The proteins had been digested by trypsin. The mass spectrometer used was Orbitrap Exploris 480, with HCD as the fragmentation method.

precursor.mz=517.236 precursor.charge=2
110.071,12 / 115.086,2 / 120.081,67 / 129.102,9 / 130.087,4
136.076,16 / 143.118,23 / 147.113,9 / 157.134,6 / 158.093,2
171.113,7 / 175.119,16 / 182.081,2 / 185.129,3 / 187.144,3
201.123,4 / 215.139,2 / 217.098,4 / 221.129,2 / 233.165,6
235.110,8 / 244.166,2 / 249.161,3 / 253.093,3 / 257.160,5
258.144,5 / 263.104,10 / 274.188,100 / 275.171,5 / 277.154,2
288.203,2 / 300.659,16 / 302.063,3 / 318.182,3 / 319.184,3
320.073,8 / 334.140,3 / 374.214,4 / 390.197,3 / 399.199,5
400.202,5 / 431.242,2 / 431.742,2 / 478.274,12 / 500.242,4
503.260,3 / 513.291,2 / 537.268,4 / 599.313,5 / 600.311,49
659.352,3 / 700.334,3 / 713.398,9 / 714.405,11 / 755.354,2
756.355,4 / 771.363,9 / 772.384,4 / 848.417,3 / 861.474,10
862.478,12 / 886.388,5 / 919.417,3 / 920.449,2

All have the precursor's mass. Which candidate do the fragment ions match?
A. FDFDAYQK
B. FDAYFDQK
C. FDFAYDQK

FDAYFDQK, choice B. Counting the matched b and y ions gives 5 for A, 9 for B and 6 for C.

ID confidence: 0.99
Explained peaks: [(120.08, "imm(F)"), (129.10, "y1-H2O"), (130.09, "y1-NH3"), (136.08, "imm(Y)"), (147.11, "y1"), (235.11, "a2"), (257.16, "y2-H2O"), (258.14, "y2-NH3"), (263.10, "b2"), (275.17, "y2"), (334.14, "b3"), (390.20, "y3"), (537.27, "y4"), (700.33, "y5"), (771.36, "y6"), (886.39, "y7")]